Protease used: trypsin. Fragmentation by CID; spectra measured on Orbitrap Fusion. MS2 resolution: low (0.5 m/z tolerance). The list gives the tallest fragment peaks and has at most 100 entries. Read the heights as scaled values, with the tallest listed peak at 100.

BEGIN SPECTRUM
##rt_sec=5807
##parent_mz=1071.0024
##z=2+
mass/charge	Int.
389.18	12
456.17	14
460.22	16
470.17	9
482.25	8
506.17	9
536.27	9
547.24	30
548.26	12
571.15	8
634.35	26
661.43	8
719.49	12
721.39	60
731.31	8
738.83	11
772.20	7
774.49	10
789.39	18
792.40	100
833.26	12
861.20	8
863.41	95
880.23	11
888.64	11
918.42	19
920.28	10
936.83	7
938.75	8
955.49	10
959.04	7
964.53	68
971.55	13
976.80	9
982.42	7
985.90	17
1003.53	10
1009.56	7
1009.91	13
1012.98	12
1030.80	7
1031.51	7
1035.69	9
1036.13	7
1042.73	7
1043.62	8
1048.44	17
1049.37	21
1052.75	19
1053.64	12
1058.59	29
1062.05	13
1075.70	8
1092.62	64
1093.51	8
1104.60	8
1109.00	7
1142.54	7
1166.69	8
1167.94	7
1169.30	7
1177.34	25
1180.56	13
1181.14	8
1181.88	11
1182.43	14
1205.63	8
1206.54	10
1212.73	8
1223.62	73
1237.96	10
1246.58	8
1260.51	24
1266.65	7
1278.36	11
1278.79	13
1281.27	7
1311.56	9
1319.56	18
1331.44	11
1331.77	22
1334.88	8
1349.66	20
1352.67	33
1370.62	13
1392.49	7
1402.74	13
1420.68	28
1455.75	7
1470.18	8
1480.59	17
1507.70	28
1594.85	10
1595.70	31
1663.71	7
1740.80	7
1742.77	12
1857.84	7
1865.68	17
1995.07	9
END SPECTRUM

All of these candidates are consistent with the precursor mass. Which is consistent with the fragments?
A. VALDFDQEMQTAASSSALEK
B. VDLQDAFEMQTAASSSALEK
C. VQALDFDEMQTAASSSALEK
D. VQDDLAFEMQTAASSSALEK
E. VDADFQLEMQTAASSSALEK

Answer: A

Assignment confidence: near certain, 99%
Peaks accounted for: 792.40 [y8+]; 863.41 [y9+]; 1223.62 [y12+]; 964.53 [y10+]; 1092.62 [y11+]; 721.39 [y7+]; 1352.67 [y13+]; 1595.70 [y15+]; 547.24 [y5+]; 1507.70 [b14+]; 1420.68 [b13+]; 634.35 [y6+]; 1260.51 [b11-H2O+]; 1049.37 [b9+]; 1349.66 [b12+]; 918.42 [b8+]; 789.39 [b7+]; 1480.59 [y14+]; 985.90 [y18++]; 460.22 [y4+]; 1062.05 [p-H2O++]; 389.18 [y3+]; 548.26 [y5+ isotope]; 1742.77 [y16+]; 774.49 [y8-H2O+]; 1206.54 [y12-NH3+]; 1594.85 [b15+]; 1093.51 [y11+ isotope]; 1205.63 [y12-H2O+]; 661.43 [b6+]; 1031.51 [b9-H2O+]; 1857.84 [y17+]; 1663.71 [b16-H2O+]